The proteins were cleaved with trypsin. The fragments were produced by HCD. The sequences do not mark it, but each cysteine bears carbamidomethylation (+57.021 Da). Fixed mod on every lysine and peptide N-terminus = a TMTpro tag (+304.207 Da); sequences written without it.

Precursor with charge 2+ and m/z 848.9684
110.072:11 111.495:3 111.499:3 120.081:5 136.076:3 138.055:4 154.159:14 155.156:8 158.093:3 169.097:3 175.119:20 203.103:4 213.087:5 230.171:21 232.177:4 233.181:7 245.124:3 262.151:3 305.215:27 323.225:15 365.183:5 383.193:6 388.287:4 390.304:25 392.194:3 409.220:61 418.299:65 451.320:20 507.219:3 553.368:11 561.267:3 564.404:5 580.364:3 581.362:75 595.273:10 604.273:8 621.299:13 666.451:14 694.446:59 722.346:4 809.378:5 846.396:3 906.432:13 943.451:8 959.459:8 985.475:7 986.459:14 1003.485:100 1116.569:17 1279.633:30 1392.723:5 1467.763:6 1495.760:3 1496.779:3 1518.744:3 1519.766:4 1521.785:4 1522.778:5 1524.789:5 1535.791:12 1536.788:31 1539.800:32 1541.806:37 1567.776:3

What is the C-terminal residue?
Arginine, i.e. R.

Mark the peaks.
imm. F 120.08
imm. Y 136.08
y1-NH3 158.09
y1 175.12
internal PD 213.09
y2-NH3 245.12
y2 262.15
tag ion 305.22
internal PPST 383.19
a1 390.30
y3-NH3 392.19
y3 409.22
b1 418.30
y4-NH3 507.22
a2 553.37
b2 581.36
internal PPSTPD 595.27
y5-NH3 604.27
y5 621.30
a3 666.45
b3 694.45
y6 722.35
y7 809.38
y8 906.43
y9-H2O 985.48
y9-NH3 986.46
y9 1003.49
y10 1116.57
y11 1279.63

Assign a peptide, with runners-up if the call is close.
LYLPPSTPDFSR
Est. probability: 99%

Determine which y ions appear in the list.
y1, y2, y3, y5, y6, y7, y8, y9, y10 and y11.

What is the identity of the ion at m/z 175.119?
m/z 175.119 is y1: the last residue (R), charge 1+.

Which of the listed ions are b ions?
b1, b2 and b3.

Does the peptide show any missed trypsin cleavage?
No.